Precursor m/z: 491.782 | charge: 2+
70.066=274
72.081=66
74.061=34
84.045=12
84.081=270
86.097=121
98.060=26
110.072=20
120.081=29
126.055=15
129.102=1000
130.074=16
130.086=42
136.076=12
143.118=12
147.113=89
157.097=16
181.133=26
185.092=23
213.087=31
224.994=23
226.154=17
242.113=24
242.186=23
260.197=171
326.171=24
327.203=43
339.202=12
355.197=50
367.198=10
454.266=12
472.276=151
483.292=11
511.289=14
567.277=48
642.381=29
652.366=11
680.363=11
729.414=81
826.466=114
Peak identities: 147.113: y1 +K, 260.197: y2 +L, 472.276: y4 +PD, 642.381: y6 +GL, 729.414: y7 +S, 826.466: y8 +P, 157.097: b1 +(+57.02)-V, 511.289: b5, 130.086: y1-17, 242.186: y2-18, 454.266: y4-18, 129.102: a1, 226.154: a2, 483.292: a5, 185.092: int PS, 213.087: int PD, 242.113: int PSG, 326.171: int LPD, 355.197: int PSGL, 567.277: int PSGLPD, 70.066: imm. P, 72.081: imm. V, 84.081: imm. K-17, 86.097: imm. L/I
Candidate peptides:
1) (+57.02)-VPSGLPDLK (prob. 90%)
Modified residues: carbamidomethylation on the N-terminus; Elemental formula: C44H75N11O14; Calculated mass: 981.5495 Da; Share of listed intensity explained: 90%; Bonds covered: 6 of 8; Source protein: Biglycan (BGN, P21810); Precursor neutral mass: 981.549 Da

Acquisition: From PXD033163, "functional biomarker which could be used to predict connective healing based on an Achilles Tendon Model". The sample originates from Homo sapiens. Sample conditions: material: Achilles tendon biopsy; clinical group: acute Achilles tendon rupture; method: C18 nanoLC, Q Exactive HF, data-dependent HCD. For digestion, trypsin was used. The method of fragmentation was HCD.